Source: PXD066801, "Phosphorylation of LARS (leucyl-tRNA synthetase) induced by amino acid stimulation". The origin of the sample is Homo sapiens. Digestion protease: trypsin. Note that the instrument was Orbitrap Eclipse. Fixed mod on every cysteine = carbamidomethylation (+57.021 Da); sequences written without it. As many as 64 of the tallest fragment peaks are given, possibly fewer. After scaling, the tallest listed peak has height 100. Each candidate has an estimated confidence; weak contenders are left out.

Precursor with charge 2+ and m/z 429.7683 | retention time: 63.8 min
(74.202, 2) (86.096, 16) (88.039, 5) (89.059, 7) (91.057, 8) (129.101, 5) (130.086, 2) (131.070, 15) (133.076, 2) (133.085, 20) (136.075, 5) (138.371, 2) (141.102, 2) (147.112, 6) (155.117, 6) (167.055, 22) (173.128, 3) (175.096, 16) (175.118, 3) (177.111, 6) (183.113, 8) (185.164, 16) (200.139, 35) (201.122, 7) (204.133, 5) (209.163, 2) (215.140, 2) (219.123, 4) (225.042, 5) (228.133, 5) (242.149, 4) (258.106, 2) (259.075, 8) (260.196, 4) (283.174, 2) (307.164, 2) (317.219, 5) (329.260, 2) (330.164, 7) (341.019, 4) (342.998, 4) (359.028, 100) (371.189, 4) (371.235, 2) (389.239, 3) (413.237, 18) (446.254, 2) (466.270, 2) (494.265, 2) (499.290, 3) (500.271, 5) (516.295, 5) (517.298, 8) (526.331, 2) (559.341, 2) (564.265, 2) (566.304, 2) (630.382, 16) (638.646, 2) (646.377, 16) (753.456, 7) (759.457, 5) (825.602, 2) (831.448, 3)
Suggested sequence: VLSLEIGK
Certainty: 95%
Not ruled out: n/a
Modifications: none | Monoisotopic mass: 857.5222 Da | Precursor mass error: -0.2 ppm | Bond coverage: 7 of 7 | From protein: Palmitoyl-protein thioesterase 1 (PPT1, P50897) | Location: 67-74 | Organism: Homo sapiens | Precursor neutral mass: 857.522 Da
Fragment matches: 147.112 = y1, 204.133 = y2, 317.219 = y3, 446.254 = y4, 559.341 = y5, 646.377 = y6, 759.457 = y7, 129.101 = y1-18, 130.086 = y1-17, 185.164 = a2, 86.096 = immonium L/I